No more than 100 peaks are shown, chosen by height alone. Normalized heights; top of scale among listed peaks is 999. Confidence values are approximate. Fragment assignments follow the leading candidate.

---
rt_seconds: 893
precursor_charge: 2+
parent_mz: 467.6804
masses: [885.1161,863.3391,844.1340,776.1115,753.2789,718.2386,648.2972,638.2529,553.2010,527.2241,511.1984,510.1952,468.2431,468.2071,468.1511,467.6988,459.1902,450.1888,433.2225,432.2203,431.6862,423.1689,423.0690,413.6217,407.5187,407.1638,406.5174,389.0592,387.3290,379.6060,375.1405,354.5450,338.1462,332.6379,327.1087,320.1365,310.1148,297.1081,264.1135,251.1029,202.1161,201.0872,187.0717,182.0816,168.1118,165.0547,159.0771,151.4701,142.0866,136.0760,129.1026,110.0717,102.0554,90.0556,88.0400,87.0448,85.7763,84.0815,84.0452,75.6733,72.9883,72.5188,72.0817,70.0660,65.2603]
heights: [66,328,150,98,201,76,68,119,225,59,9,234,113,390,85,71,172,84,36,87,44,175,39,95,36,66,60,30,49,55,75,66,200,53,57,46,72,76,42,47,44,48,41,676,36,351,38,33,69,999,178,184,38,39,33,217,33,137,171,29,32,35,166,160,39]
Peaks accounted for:
mz,ion
84.0452,imm(E-H2O)
88.0400,imm(D)
102.0554,imm(E)
110.0717,imm(H)
136.0760,imm(Y)
182.0816,y1
201.0872,b2
297.1081,y2
310.1148,int(HGD)
320.1365,b3-H2O
338.1462,b3
510.1952,b5
511.1984,b5 M+1
638.2529,b6
753.2789,b7
Putative peptide: AEHGDQDY
Conf.: 98%
Other contenders: none found
Chemical formula: C38H51N11O17; Precursor mass error: -0.2 ppm; Backbone bonds with an ion: 5 of 7; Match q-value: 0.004; Species: Homo sapiens; Precursor neutral mass: 933.346 Da; Residues the ladder does not order: A1-E2, G4-D5

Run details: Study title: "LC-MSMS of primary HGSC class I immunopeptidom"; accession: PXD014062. The specimen is from Homo sapiens. Sample conditions: material: ovarian tumor tissue; clinical group: high-grade serous ovarian carcinoma; extract: MHC class I immunoprecipitated peptides (W6/32). No protease step here; the peptides were measured undigested. The mass spectrometer used for acquisition was Q Exactive HF.